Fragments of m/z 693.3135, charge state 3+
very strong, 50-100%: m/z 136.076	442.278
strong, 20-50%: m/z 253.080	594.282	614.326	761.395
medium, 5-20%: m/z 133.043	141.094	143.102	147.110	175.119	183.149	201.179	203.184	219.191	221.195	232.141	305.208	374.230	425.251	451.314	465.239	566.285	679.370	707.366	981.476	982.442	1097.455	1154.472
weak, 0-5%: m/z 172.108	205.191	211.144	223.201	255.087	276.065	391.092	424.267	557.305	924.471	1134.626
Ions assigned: 175.119 [y1+ +R] | 232.141 [y2+ +G] | 442.278 [y4+ +PL] | 557.305 [y5+ +D] | 614.326 [y6+ +G] | 761.395 [y7+ +F] | 924.471 [y8+ +Y] | 981.476 [y9+ +G] | 465.239 [b1+ +(itraq8)-C(cam)] | 594.282 [b2+ +E] | 707.366 [b3+ +L] | 982.442 [b5+ +C(cam)D] | 1097.455 [b6+ +D] | 1154.472 [b7+ +G] | 424.267 [y4-H2O+] | 425.251 [y4-NH3+] | 566.285 [a2+] | 679.370 [a3+] | 183.149 [int(PL-CO)] | 211.144 [int(PL)] | 276.065 [int(C(cam)D)] | 391.092 [int(C(cam)DD)] | 133.043 [immonium C(cam)] | 136.076 [immonium Y]
What it could be: {"(itraq8)-C(cam)ELC(cam)DDGYFGDPLGR": "very strong, 99%"}
PTMs: an iTRAQ 8-plex tag on the N-terminus, carbamidomethylation on C1 and carbamidomethylation on C4
Chemical formula: C81[13C]7H132N23[15N]O30S2
Calculated mass: 2076.9188 Da
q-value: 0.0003
Precursor neutral mass: 2076.919 Da

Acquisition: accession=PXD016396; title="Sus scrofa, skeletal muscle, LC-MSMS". The sample analysed here came from Sus scrofa domesticus. Cleavage enzyme: trypsin. The fragmentation method was HCD, and the measurements were made on Orbitrap Fusion.